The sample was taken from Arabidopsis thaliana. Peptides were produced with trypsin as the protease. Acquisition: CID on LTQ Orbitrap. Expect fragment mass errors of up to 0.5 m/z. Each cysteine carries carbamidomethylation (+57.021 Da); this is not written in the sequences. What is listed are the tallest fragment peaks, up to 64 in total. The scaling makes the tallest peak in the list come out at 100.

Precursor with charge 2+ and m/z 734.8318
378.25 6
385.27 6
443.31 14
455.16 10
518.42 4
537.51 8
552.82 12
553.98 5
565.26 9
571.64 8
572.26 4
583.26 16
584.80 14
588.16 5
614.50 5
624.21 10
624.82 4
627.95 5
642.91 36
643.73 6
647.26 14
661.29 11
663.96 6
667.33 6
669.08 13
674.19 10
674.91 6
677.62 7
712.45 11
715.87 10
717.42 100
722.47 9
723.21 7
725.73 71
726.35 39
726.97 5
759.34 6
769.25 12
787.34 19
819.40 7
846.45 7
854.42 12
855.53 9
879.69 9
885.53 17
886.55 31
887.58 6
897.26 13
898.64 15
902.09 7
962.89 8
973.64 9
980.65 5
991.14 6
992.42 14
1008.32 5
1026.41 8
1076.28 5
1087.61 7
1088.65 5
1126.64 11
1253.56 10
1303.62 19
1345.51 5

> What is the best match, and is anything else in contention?
KSQVQESVSNDTM(ox) - secure

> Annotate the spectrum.
443.31 is b4; 565.26 is y5-H2O; 583.26 is y5; 725.73 is precursor-H2O²⁺; 759.34 is a7; 769.25 is y7; 787.34 is b7; 886.55 is b8; 887.58 is b8 iso1; 973.64 is b9; 1026.41 is y9; 1087.61 is b10; 1088.65 is b10 iso1; 1253.56 is y11; 1303.62 is b12

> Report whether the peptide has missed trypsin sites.
Count: 1. Location: after K1.

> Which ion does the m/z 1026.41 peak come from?
m/z 1026.41, ion y9, the last 9 residues (QESVSNDTM), charge 1+.

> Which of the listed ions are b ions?
b4, b7, b8, b9, b10 and b12.